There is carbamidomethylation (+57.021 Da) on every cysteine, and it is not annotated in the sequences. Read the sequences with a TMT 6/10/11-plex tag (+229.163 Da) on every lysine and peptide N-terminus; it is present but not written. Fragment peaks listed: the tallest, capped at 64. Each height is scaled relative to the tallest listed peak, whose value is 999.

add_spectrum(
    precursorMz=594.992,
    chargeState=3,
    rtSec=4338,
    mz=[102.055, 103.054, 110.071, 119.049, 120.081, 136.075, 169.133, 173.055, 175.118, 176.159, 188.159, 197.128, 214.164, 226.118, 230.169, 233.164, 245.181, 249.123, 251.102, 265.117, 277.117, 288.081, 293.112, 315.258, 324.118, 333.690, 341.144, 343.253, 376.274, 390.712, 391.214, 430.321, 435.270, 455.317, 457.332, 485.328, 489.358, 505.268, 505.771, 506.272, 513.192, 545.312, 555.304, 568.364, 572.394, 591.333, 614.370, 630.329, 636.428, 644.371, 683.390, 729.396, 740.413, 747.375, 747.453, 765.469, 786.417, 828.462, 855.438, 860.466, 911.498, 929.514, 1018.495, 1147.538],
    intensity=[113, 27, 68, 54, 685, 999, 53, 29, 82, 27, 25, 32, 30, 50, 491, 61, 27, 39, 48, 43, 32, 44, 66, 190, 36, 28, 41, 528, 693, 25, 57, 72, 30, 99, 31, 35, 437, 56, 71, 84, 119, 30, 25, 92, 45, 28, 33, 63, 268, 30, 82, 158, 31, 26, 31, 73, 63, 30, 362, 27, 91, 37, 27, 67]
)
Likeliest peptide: IPQDGDYEFLK (secure)
Mods: only the fixed ones
Elemental formula: C77[13C]8H129N15[15N]2O24
Calculated monoisotopic mass: 1781.9605 Da
Bond coverage: 9 of 10
From protein: Serine/threonine-protein kinase 4 (Stk4, Q9JI11)
Location: 427-437
Taxon: Mus musculus
Observed mass: 1781.954 Da
Peak identities: 376.27 y1; 489.36 y2; 245.18 y2²⁺; 636.43 y3; 765.47 y4; 343.25 b1; 568.36 b3; 683.39 b4; 740.41 b5; 855.44 b6; 1018.50 b7; 1147.54 b8; 747.45 y4-H2O; 911.50 y5-NH3; 315.26 a1; 173.06 int DG; 226.12 int PQ; 249.12 int EF-CO; 265.12 int YE-CO; 277.12 int EF; 288.08 int DGD; 293.11 int YE; 341.14 int PQD; 513.19 int PQDGD; 102.06 Imm-E; 120.08 Imm-F; 136.08 Imm-Y; 230.17 intact tag

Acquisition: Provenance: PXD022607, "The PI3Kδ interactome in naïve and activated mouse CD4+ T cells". The biological material was derived from Mus musculus. The sample: material: CD4+ T cell blasts; extract: streptavidin affinity purification; mixed: p110δ-AviTag vs control pull-down, unstimulated vs TCR-stimulated. Peptides were produced with trypsin as the protease. Which instrument and fragmentation? Q Exactive Plus and HCD.